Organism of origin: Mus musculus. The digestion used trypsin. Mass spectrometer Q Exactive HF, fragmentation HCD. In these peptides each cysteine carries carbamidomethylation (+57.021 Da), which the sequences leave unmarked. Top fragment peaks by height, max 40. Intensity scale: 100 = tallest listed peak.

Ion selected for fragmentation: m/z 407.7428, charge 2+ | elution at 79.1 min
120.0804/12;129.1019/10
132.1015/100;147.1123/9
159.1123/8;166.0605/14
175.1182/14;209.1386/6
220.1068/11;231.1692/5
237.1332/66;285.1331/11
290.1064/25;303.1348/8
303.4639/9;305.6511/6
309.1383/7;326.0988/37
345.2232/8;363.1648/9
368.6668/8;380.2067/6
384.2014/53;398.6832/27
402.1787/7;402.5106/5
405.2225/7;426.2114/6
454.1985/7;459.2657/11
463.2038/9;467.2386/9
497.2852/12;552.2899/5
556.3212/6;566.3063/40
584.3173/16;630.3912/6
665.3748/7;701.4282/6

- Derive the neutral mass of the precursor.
  The calculation (m/z − 1.00728) × 2 returns 813.471 Da.

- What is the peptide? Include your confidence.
  1. VHFLSVL 98%

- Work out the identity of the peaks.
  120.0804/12 [imm(F)];129.1019/10 [n/a]
132.1015/100 [y1];147.1123/9 [n/a]
159.1123/8 [n/a];166.0605/14 [n/a]
175.1182/14 [n/a];209.1386/6 [a2]
220.1068/11 [n/a];231.1692/5 [y2]
237.1332/66 [b2];285.1331/11 [int HF]
290.1064/25 [n/a];303.1348/8 [n/a]
303.4639/9 [n/a];305.6511/6 [n/a]
309.1383/7 [n/a];326.0988/37 [n/a]
345.2232/8 [n/a];363.1648/9 [n/a]
368.6668/8 [n/a];380.2067/6 [n/a]
384.2014/53 [b3];398.6832/27 [n/a]
402.1787/7 [n/a];402.5106/5 [n/a]
405.2225/7 [n/a];426.2114/6 [n/a]
454.1985/7 [n/a];459.2657/11 [n/a]
463.2038/9 [n/a];467.2386/9 [n/a]
497.2852/12 [b4];552.2899/5 [n/a]
556.3212/6 [a5];566.3063/40 [b5-H2O]
584.3173/16 [b5];630.3912/6 [n/a]
665.3748/7 [b6-H2O];701.4282/6 [n/a]